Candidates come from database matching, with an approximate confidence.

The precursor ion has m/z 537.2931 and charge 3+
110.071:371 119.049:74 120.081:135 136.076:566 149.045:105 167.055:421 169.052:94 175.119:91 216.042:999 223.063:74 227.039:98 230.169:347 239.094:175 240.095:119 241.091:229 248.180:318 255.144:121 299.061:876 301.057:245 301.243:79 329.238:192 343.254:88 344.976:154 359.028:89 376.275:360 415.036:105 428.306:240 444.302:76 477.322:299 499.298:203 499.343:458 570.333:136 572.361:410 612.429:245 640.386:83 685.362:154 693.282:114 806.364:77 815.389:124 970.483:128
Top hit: [TMT6plex]-VVAIY[Phospho]DYTK[TMT6plex]
Est. probability: 0.99
Modifications: a TMT 6/10/11-plex tag on the N-terminus, phosphorylation on Y5 and a TMT 6/10/11-plex tag on K9; Calculated monoisotopic mass: 1608.8570 Da; Explained intensity: 43%; Bonds covered: 7 of 8; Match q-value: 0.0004
Fragment ions:
136.076: imm(Y)
216.042: imm(Y(ph))
230.169: intact tag
301.243: a1
329.238: b1
376.275: y1
428.306: b2
477.322: y2
499.343: b3
612.429: b4
640.386: y3
970.483: b6

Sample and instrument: The sample originates from Mus musculus. Recorded for this sample: method: TMT labelled, phosphopeptide enrichment, LC-MS/MS; extract: phosphotyrosine enrichment. The peptides result from digestion with trypsin. Fragmentation was carried out by HCD.